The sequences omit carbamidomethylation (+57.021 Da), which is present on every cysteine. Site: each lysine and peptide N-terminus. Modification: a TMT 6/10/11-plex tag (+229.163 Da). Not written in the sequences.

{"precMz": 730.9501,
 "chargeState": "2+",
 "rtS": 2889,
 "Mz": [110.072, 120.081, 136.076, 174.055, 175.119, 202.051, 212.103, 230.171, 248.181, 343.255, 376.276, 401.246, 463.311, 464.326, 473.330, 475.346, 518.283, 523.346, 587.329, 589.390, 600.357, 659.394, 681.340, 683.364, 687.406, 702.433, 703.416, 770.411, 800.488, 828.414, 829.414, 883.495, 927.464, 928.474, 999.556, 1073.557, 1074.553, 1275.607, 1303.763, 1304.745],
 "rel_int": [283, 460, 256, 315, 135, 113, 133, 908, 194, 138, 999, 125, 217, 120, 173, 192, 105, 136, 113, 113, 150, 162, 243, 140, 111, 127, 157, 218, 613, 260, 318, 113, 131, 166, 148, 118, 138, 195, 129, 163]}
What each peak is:
376.28  y1 +K
475.35  y2 +V
687.41  b4
230.17  whole tag
Candidates, best first: {"WSALVAEVK": "90%"}
Modified residues: only the fixed ones
Mass error: +3.6 ppm
From protein: Utrophin (Utrn, G3V7L1)
Position in protein: 2055-2063
Measured neutral mass: 1459.886 Da
Stretches of unproven order: W1-L4, V5-E7

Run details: The sample material stems from Rattus norvegicus. Experimental condition: material: adenohypophysis; multiplexed conditions: negative control and GnRH (gonadorelin) treated. Proteolytic enzyme: trypsin. Instrument used: Q Exactive HF. Fragmentation used: HCD.